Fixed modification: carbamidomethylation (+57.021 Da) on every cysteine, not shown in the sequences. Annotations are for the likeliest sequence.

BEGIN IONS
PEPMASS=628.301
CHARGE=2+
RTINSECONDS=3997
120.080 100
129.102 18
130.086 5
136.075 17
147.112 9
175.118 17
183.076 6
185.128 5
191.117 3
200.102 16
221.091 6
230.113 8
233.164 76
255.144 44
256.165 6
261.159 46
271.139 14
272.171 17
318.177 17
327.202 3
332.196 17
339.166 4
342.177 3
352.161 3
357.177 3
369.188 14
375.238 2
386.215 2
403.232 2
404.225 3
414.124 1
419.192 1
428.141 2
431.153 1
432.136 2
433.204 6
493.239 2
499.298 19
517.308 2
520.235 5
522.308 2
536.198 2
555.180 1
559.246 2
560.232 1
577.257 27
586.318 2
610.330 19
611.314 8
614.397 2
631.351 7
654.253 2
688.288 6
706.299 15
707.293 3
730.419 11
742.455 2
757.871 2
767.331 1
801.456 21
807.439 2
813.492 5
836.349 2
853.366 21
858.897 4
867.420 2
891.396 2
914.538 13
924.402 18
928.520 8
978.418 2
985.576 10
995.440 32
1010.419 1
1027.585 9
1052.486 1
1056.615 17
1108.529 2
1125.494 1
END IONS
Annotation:
- F immonium, 120.08
- y1-H2O, 129.10
- y1-NH3, 130.09
- y1, 147.11
- int(LA), 185.13
- a2, 233.16
- int(LAA), 256.17
- b2, 261.16
- y3, 318.18
- b3, 332.20
- a4, 375.24
- b4, 403.23
- int(AAFE), 419.19
- y4, 433.20
- y5, 520.24
- y6-H2O, 559.25
- y6-NH3, 560.23
- y6, 577.26
- y7-H2O, 688.29
- y7, 706.30
- y8, 853.37
- y9, 924.40
- y10-NH3, 978.42
- b10, 995.44
- y11, 1108.53
Suggested sequence: FLAAFEGSDGNK (0.99)
Formula: C56H82N14O19
Intensity explained: 54%
Bonds covered: 11 of 11
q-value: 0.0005
Precursor neutral mass: 1254.587 Da
Termini: one end was not made by the enzyme
Residues the ladder does not order: none

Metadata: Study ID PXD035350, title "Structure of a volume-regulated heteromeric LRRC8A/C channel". Species listed for the study: Homo sapiens and Mus musculus. The protein sample was treated with trypsin for digestion. These spectra were measured on Orbitrap Exploris 480.